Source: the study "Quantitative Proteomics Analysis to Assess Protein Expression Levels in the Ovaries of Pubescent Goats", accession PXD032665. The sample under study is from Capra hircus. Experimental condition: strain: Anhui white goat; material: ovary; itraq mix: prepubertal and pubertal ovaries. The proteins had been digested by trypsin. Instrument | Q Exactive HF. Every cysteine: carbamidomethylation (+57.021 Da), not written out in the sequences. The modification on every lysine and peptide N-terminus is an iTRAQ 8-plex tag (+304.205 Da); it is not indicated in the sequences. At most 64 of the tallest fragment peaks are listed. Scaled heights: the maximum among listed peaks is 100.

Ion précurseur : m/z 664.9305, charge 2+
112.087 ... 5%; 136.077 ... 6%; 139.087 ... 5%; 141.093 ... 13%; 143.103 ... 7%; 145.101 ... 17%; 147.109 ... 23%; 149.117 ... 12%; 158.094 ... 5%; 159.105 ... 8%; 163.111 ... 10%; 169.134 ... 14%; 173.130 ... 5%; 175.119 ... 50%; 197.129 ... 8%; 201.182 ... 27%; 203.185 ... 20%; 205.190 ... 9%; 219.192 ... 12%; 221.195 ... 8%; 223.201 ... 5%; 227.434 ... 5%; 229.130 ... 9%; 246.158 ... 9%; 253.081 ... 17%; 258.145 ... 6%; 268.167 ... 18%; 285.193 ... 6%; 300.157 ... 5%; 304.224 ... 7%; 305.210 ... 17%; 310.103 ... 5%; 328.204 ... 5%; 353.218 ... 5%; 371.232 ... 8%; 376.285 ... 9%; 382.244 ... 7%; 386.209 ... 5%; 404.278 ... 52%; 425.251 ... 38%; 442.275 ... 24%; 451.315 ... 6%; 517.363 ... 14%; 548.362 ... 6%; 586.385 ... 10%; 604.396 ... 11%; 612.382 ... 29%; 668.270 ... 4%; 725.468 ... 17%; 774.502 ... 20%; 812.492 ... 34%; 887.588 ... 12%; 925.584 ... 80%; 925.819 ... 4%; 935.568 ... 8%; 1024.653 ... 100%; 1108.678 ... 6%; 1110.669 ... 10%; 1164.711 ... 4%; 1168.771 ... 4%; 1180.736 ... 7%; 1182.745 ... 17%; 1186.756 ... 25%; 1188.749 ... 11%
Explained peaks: y1 at 175.12, y2 at 246.16, y4 at 442.28, y6 at 612.38, y7 at 725.47, y8 at 812.49, y9 at 925.58, b1 at 404.28, b2 at 517.36, b3 at 604.40, b5 at 774.50, b6 at 887.59, y1-NH3 at 158.09, y2-NH3 at 229.13, y3-NH3 at 328.20, y4-NH3 at 425.25, b3-H2O at 586.39, a1 at 376.29, internal-PV-CO at 169.13, internal-PV at 197.13, internal-SIG at 258.15, internal-GLP at 268.17, internal-LSIG at 371.23, imm. R-NH3 at 112.09, tag ion at 305.21
Best match: VLSIGLPVAR
Assignment confidence: confident
Elemental formula: C54[13C]7H109N16[15N]O15
Explained intensity: 52%
Bonds covered: 8 of 9
Measured neutral mass: 1327.846 Da
Order not shown by the fragments: P7-V8